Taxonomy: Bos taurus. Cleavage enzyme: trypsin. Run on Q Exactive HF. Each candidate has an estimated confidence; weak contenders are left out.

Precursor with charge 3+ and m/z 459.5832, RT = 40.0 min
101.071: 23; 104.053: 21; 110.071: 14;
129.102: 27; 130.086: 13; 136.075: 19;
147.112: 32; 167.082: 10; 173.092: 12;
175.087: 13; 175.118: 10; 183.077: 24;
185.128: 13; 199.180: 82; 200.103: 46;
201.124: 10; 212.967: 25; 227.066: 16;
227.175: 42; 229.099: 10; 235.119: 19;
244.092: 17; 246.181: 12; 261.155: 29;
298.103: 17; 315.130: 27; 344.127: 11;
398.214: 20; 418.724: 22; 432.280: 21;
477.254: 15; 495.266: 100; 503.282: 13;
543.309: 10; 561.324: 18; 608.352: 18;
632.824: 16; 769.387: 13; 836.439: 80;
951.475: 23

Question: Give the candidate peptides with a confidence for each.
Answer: ILAQDPMLPHNK
Match confidence: 99%
Also possible: none close

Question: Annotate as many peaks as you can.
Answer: y4+ 495.266, a2+ 199.180, y7+ 836.439, internal AQ 200.103, b2+ 227.175, y1+ 147.112, y2+ 261.155, y1-H2O+ 129.102, internal AQD 315.130, y8+ 951.475, Imm-Q 101.071, y7++ 418.724, Imm-M 104.053, y3+ 398.214, internal PH 235.119, y5+ 608.352, internal QD 244.092, y4-H2O+ 477.254, Imm-H 110.071, y1-NH3+ 130.086, internal LA 185.128, b7+ 769.387, internal DPM 344.127, internal PM 229.099

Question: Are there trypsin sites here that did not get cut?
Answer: Count: 0.

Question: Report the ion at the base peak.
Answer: m/z 495.266 is y4+: the last 4 residues (PHNK), charge 1+.